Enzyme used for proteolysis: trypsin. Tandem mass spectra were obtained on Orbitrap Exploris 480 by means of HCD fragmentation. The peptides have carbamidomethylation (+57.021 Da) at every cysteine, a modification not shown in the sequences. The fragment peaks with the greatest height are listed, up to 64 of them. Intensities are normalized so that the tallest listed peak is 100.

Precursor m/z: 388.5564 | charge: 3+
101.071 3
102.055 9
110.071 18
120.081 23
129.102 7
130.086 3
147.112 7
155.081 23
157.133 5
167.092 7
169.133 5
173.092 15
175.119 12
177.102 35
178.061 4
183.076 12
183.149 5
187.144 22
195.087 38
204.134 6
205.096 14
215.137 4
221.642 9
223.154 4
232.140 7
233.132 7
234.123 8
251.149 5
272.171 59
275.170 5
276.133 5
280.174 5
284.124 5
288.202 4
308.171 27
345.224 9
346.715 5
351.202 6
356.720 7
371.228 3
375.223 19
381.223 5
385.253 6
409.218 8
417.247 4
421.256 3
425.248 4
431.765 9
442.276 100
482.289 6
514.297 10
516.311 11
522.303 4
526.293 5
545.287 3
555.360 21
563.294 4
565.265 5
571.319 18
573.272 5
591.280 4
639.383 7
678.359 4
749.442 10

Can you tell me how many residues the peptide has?
The peptide is 11 residues long.

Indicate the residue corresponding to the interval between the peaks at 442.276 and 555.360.
The gap amounts to 113.084; the matching residue is leucine or isoleucine (L/I) at residue mass 113.084.

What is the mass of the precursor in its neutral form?
First m/z − 1.00728, then × 3: 1162.647 Da.

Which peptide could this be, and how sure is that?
{"EATLGHIPLGR": "99%"}

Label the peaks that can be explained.
102.06  a1
110.07  immonium H
173.09  a2
175.12  y1
183.08  b2-H2O
221.64  y4^2
232.14  y2
284.12  b3-H2O
308.17  internal LGH
345.22  y3
346.72  y6^2
375.22  y7^2
409.22  internal TLGH
421.26  internal LGHI
425.25  y4-NH3
431.77  y8^2
442.28  y4
482.29  y9^2
555.36  y5
749.44  y7

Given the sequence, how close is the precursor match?
Theory gives m/z 388.5559; the error is then +1.3 ppm.

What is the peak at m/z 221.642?
Peak m/z 221.642 -> y4^2: the last 4 residues (PLGR), charge 2+.